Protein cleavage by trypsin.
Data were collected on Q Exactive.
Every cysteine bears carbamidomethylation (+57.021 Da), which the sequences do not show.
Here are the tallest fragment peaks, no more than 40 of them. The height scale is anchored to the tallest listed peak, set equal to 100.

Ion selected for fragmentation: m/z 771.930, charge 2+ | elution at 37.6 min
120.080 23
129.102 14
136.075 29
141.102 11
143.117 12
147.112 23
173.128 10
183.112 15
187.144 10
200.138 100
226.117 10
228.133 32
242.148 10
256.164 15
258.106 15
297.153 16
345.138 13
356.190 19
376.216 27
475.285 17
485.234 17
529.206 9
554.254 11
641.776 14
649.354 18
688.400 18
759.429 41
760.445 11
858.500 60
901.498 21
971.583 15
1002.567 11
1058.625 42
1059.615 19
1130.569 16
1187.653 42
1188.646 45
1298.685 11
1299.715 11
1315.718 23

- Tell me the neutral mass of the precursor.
  That works out to 1541.845 Da: (m/z − 1.00728) × 2.

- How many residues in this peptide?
  15 residues in total.

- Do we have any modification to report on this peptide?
  No, none.

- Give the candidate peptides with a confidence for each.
  NIQESIVANVVSAAK
ID confidence: 0.99
Not ruled out: none found

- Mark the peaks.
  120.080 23 ?
129.102 14 y(1)-H2O
136.075 29 ?
141.102 11 ?
143.117 12 ?
147.112 23 y(1)
173.128 10 ?
183.112 15 ?
187.144 10 ?
200.138 100 a(2)
226.117 10 ?
228.133 32 b(2)
242.148 10 internal-IQ
256.164 15 ?
258.106 15 internal-QE
297.153 16 ?
345.138 13 internal-QES
356.190 19 b(3)
376.216 27 y(4)
475.285 17 y(5)
485.234 17 b(4)
529.206 9 ?
554.254 11 b(5)-H2O
641.776 14 ?
649.354 18 y(13)-H2O 2+
688.400 18 y(7)
759.429 41 y(8)
760.445 11 ?
858.500 60 y(9)
901.498 21 ?
971.583 15 y(10)
1002.567 11 ?
1058.625 42 y(11)
1059.615 19 ?
1130.569 16 ?
1187.653 42 y(12)
1188.646 45 y(12) isotope
1298.685 11 y(13)-NH3
1299.715 11 ?
1315.718 23 y(13)

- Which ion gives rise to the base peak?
  The signal at m/z 200.138 is annotated a(2): the first 2 residues (NI), charge 1+, minus CO.